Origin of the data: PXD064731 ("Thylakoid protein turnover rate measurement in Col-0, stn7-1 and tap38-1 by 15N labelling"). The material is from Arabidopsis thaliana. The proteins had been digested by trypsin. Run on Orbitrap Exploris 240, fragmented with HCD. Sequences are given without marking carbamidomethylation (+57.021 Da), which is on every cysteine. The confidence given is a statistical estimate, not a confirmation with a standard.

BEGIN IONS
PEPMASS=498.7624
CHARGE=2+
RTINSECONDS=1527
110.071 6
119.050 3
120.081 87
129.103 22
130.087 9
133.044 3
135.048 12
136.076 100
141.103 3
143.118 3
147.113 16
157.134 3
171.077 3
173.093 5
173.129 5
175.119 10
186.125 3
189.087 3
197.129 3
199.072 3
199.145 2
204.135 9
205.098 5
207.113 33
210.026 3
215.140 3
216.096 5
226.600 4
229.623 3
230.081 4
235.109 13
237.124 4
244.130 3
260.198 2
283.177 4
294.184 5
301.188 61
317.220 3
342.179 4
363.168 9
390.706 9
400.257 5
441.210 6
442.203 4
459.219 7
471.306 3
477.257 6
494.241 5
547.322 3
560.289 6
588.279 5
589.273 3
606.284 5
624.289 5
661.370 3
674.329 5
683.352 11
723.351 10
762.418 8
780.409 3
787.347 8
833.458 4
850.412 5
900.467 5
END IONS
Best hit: YATNFVPGK (almost certain, 99%)
Elemental formula: C47H69N11O13
Monoisotopic mass: 995.5076 Da
Precursor mass error: +2.6 ppm
Explained intensity: 66%
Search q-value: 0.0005
Neutral mass: 995.510 Da
Termini: one end was not made by the enzyme
Order not fixed by the main ion series: none
Fragment annotation: 120.081 = Imm-F | 129.103 = y1-H2O | 130.087 = y1-NH3 | 136.076 = Imm-Y | 147.113 = y1 | 173.093 = AT internal | 186.125 = y2-H2O | 197.129 = VP internal | 204.135 = y2 | 207.113 = a2 | 216.096 = TN internal | 235.109 = b2 | 283.177 = y3-H2O | 301.188 = y3 | 363.168 = TNF internal | 400.257 = y4 | 547.322 = y5 | 661.370 = y6 | 762.418 = y7 | 833.458 = y8 | 850.412 = b8